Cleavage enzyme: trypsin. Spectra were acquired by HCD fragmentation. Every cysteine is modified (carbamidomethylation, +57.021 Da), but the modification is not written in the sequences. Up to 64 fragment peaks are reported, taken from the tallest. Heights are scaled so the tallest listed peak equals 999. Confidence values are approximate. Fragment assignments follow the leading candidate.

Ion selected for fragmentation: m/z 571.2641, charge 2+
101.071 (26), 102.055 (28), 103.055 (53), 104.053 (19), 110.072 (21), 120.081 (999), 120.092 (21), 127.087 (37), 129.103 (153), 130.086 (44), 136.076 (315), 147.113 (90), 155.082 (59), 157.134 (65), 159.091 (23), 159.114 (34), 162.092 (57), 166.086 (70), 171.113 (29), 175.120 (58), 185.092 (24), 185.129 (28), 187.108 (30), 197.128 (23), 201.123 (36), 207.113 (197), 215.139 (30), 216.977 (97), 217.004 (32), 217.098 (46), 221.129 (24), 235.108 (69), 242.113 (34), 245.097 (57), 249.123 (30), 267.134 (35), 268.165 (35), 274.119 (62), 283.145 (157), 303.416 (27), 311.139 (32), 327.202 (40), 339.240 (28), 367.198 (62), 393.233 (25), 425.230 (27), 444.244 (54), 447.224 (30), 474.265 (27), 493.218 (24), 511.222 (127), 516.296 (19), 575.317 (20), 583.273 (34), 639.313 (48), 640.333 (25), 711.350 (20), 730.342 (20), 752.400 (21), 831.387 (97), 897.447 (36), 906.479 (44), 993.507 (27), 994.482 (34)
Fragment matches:
  120.08 Imm-F
  129.10 y1-H2O
  130.09 y1-NH3
  136.08 Imm-Y
  147.11 y1
  221.13 internal TF-CO
  249.12 internal TF
  283.15 a2
  311.14 b2
  367.20 y3
  583.27 y5
  730.34 y6
  831.39 y7
Best hit: FYTFTDGYK
Est. probability: 0.99
Other possibilities: none in contention
PTMs: none; Monoisotopic mass: 1140.5128 Da; Error: +0.8 ppm; Precursor neutral mass: 1140.514 Da; Order taken from the database: F1-Y2, T5-D6, G7-Y8